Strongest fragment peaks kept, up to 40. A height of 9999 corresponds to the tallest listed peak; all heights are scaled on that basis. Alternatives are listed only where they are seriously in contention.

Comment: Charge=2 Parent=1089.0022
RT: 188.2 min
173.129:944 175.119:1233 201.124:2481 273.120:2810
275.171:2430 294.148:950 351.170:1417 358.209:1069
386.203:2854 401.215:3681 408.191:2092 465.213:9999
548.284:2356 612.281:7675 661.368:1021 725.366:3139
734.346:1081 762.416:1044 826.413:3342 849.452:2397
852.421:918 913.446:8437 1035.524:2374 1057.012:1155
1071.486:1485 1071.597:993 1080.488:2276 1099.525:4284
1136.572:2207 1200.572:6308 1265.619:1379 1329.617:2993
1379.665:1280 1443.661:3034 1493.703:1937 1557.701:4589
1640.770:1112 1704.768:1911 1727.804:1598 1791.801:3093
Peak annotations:
y2	294.148
y3	351.170
y4	408.191
y5	465.213
y6	612.281
y7	725.366
y8	826.413
y9	913.446
y10	1099.525
y11	1200.572
y12	1329.617
y13	1443.661
y14	1557.701
y15	1704.768
y16	1791.801
b2	201.124
b4	386.203
b7	734.346
y5-CH4SO	401.215
y6-CH4SO	548.284
y7-CH4SO	661.368
y8-CH4SO	762.416
y9-CH4SO	849.452
y10-CH4SO	1035.524
y11-CH4SO	1136.572
y12-CH4SO	1265.619
y13-CH4SO	1379.665
y14-CH4SO	1493.703
y15-CH4SO	1640.770
y16-CH4SO	1727.804
a2	173.129
a4	358.209
precursor-NH3 2+	1080.488
int. SGQ	273.120
ID: LSGQSFNNETWSTLFGGGM[Oxidation]K, probability 99%
Modified residues: oxidation on M19
Molecular formula: C95H141N25O32S
Calculated monoisotopic mass: 2175.9895 Da
Cleavages seen: 16 of 19

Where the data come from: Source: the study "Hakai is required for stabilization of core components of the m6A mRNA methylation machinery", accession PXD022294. Derived from Drosophila melanogaster. Conditions of this sample: strain: S2R+; material: cells; genotype: control knockdown (lacZ dsRNA). The sample was digested using trypsin. Peptides were fragmented with HCD and the spectra were recorded on Q Exactive Plus.